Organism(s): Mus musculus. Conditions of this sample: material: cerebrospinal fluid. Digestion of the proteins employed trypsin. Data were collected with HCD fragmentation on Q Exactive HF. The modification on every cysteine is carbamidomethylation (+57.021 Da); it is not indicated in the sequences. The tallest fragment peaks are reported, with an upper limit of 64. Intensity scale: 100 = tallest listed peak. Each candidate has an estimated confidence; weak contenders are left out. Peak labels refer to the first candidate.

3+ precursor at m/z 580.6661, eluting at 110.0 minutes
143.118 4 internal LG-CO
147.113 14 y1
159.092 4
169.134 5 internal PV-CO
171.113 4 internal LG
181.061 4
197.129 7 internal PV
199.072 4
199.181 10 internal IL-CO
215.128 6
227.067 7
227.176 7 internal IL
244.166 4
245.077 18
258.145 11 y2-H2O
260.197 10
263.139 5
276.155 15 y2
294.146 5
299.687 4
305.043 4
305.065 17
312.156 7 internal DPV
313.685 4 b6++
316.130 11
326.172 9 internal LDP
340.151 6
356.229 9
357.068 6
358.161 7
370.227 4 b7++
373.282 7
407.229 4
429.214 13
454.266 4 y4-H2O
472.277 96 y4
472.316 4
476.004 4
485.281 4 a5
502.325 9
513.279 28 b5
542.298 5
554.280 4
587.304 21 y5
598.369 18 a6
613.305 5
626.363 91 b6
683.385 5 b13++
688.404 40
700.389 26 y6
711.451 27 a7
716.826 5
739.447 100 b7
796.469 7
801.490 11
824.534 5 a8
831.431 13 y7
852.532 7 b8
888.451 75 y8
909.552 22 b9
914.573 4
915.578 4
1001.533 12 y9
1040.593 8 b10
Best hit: GRDLAILLGMLDPVEK [99%]
Elemental formula: C77H134N20O23S
Mass error: +6.5 ppm
Share of listed intensity explained: 72%
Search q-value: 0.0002
Measured neutral mass: 1738.976 Da